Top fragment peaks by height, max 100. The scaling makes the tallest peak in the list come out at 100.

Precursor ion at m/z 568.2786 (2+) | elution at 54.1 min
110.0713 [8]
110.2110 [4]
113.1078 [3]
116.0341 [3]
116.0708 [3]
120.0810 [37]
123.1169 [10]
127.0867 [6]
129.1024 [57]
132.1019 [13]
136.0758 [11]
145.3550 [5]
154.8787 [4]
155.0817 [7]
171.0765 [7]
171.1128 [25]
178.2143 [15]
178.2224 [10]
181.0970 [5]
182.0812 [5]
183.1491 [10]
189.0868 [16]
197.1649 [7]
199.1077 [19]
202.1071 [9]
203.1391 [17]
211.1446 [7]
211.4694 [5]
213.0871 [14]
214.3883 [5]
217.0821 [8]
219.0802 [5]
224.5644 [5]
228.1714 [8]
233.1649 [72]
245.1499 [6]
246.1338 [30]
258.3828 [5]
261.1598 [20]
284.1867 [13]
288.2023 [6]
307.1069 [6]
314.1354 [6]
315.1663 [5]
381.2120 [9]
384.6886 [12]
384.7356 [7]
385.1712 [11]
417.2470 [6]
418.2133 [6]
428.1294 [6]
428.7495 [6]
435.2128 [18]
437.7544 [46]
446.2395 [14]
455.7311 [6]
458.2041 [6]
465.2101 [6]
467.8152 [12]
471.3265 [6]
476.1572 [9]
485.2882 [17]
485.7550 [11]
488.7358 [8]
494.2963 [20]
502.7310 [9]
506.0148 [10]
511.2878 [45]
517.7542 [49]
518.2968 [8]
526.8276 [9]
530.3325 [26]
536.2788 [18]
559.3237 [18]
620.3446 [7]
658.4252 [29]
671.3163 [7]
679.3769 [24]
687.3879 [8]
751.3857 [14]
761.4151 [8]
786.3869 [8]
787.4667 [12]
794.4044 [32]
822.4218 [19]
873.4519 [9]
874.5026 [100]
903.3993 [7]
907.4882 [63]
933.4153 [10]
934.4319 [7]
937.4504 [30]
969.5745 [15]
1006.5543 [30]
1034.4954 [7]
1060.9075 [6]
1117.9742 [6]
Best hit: TPDAMKAAM(+15.99)AL - 99%
Modifications: oxidation on M9 | Theoretical neutral mass: 1134.5413 Da | Cleavages seen: 8 of 10 | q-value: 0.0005 | Protein match: Ferritin light chain (FTL, P02792) | Taxon: Homo sapiens | Order taken from the database: K6-A8
Assignments: 132.10 y1 +L; 203.14 y2 +A; 620.34 y6; 751.39 y7 +M; 822.42 y8 +A; 937.45 y9 +D; 1034.50 y10 +P; 517.75 y10 2+; 199.11 b2 +TP; 314.14 b3 +D; 385.17 b4 +A; 786.39 b8; 933.42 b9 +M(+15.99); 502.73 b10 2+ +A; 687.39 y7-CH4SO; 873.45 y9-CH4SO; 485.76 y10-CH4SO 2+; 181.10 b2-H2O; 384.69 b8-H2O 2+; 458.20 b9-H2O 2+; 171.11 a2; 536.28 parent-CH4SO 2+
Probable second peptide in the scan: KVIDEIYRV (2+, m/z 567.83): 228.17 b2; 679.38 y5; 794.40 y6; 907.49 y7; 1006.55 y8

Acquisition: Organism: Homo sapiens. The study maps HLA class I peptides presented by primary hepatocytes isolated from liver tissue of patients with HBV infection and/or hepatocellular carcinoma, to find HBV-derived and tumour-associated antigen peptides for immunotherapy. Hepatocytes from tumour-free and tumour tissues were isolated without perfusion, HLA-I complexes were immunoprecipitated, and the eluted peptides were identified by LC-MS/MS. No enzymatic digestion preceded the measurement of these peptides. Instrument: Orbitrap Fusion Lumos (fragmentation by HCD).